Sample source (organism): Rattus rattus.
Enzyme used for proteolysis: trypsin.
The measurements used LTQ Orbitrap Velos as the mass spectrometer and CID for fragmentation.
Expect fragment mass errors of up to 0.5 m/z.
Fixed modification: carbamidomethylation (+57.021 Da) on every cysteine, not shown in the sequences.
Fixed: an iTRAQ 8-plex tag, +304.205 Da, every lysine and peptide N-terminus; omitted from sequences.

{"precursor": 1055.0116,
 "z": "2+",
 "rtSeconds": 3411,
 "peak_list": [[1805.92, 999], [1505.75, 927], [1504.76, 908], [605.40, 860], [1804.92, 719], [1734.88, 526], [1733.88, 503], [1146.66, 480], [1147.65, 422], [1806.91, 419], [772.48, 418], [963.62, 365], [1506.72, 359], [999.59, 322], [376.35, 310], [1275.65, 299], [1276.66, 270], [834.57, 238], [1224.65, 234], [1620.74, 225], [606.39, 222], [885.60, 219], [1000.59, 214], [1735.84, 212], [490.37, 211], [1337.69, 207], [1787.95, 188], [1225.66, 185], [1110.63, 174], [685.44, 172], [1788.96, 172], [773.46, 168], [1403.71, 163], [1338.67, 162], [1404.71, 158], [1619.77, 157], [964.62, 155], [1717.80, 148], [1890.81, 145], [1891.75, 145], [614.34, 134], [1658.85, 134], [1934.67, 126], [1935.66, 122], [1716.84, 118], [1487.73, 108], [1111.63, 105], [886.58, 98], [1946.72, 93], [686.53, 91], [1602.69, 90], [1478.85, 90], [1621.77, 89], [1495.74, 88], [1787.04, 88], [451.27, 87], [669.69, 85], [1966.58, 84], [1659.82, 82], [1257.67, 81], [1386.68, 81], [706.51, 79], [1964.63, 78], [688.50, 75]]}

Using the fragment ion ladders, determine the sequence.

The precursor at m/z 1055.0116 with charge 2+ has a neutral mass of 2108.009 Da.

y series from the C-terminal end, starting value H2O + H+ (19.018):
y? 451.27: +432.25 = maybe K(+304.21)
y? 614.34: +163.07 = Y
y? 685.44: +71.10 = A
y? 772.48: +87.04 = S
y? 885.60: +113.12 = L/I
y? 999.59: +113.99 = N
y? 1146.66: +147.07 = F
y? 1275.65: +128.99 = E
y? 1403.71: +128.06 = Q
y? 1504.76: +101.05 = T
y? 1619.77: +115.01 = D
y? 1733.88: +114.11 = N
Delta mass, final y ion to intact peptide (MH+): 375.14 = A with the terminal +304.21

b-ion ladder, read starting at the N-terminus, from a single proton (1.007):
b1 376.35: +375.34 = A with the terminal +304.21
b2 490.37: +114.02 = N
b3 605.40: +115.03 = D
b4 706.51: +101.11 = T
b5 834.57: +128.06 = Q
b6 963.62: +129.05 = E
b7 1110.63: +147.01 = F
b8 1224.65: +114.02 = N
b9 1337.69: +113.04 = L/I
b11 1495.74: +158.05 = a gap (could be A + S, or G + T, in either order)
b12 1658.85: +163.11 = Y
b13 1805.92: +147.07 = F
Step from the final b ion to the whole peptide (MH+ - H2O): 285.09 = a gap (could be E + R, or V + W, in either order)

What the steps support is ANDTQEFNLSAYF<285.09>; they leave the rest open. Read L as L or I.

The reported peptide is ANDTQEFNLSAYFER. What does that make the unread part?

Gap 285.09 -> ER (285.144)
Calculated mass 2108.012 Da; observed 2108.009 Da.

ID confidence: 99%
Fragment matches:
- 376.35: b1
- 451.27: y3
- 490.37: b2
- 605.40: b3
- 606.39: b3 13C
- 614.34: y4
- 685.44: y5
- 686.53: y5 13C
- 688.50: b4-H2O
- 706.51: b4
- 772.48: y6
- 773.46: y6 13C
- 834.57: b5
- 885.60: y7
- 886.58: y7 13C
- 963.62: b6
- 964.62: b6 13C
- 999.59: y8
- 1000.59: y8 13C
- 1110.63: b7
- 1111.63: b7 13C
- 1146.66: y9
- 1147.65: y9 13C
- 1224.65: b8
- 1225.66: b8 13C
- 1257.67: y10-H2O
- 1275.65: y10
- 1276.66: y10 13C
- 1337.69: b9
- 1338.67: b9 13C
- 1386.68: y11-NH3
- 1403.71: y11
- 1404.71: y11 13C
- 1478.85: b11-NH3
- 1487.73: y12-NH3
- 1495.74: b11
- 1504.76: y12
- 1505.75: y12 13C
- 1619.77: y13
- 1658.85: b12
- 1659.82: b12 13C
- 1716.84: y14-NH3
- 1717.80: y14-NH3 13C
- 1733.88: y14
- 1734.88: y14 13C
- 1787.95: b13-H2O
- 1805.92: b13
- 1806.91: b13 13C